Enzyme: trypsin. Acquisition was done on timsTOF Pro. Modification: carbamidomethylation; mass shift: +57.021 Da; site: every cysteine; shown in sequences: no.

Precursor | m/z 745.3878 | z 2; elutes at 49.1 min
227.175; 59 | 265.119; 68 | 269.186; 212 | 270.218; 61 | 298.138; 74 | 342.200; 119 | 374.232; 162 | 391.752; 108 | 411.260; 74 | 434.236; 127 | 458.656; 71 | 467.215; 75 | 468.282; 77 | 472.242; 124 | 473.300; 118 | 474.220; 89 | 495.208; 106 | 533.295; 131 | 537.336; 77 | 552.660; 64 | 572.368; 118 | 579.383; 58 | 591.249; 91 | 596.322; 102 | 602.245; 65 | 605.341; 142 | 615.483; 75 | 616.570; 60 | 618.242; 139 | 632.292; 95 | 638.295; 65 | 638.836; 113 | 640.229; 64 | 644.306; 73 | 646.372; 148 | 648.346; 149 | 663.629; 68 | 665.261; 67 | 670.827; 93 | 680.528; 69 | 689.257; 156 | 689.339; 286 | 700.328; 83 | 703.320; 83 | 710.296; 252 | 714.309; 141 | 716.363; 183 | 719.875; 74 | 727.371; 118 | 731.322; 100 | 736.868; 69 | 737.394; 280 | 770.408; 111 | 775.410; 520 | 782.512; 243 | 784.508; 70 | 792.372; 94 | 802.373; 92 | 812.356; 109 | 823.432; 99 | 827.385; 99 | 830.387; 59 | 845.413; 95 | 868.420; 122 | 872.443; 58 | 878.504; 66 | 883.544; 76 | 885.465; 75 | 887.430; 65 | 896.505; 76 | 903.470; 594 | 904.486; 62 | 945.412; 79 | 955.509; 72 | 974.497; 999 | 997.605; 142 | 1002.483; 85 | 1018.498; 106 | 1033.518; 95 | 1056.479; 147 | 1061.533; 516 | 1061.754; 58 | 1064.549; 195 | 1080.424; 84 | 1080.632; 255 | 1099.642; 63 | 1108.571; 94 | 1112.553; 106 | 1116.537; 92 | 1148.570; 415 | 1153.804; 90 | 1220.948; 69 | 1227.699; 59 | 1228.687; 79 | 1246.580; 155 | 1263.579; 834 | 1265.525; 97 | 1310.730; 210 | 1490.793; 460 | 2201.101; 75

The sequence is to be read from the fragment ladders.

Neutral mass 1488.761 Da (precursor m/z 745.3878, 2+).

y ladder (C-terminus first), start = water + proton (19.018):
y? 533.295: +514.277 = a stretch of undetermined residues
y? 646.372: +113.077 = L/I
y? 775.410: +129.038 = E
y? 903.470: +128.060 = Q
y? 974.497: +71.027 = A
y? 1061.533: +87.036 = S
y? 1148.570: +87.037 = S
y? 1263.579: +115.009 = D
Difference between MH+ and the last y ion: 226.19 = a stretch of undetermined residues

b ladder, starting at 1.007 for a proton, read from the N-terminus:
b2 227.175: +226.168 = perhaps L/I + L/I
b3 342.200: +115.025 = D

So far the sequence reads <226.168>DSSAQEL<514.277>, with masses in place of the unread parts. Leu and Ile weigh the same, so both are written L.

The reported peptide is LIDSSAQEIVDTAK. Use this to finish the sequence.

LI weighs 226.168, for the gap of 226.168.
VDTAK weighs 514.275, for the gap of 514.277.
Calculated mass 1488.767 Da; observed 1488.761 Da.

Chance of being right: 0.99
Interpreted peaks:
227.18,b2
342.20,b3
533.30,y5
632.29,y12++
646.37,y6
736.87,precursor-NH3++
775.41,y7
827.39,b8-NH3
885.47,y8-H2O
903.47,y8
974.50,y9
1061.53,y10
1148.57,y11
1246.58,y12-NH3
1263.58,y12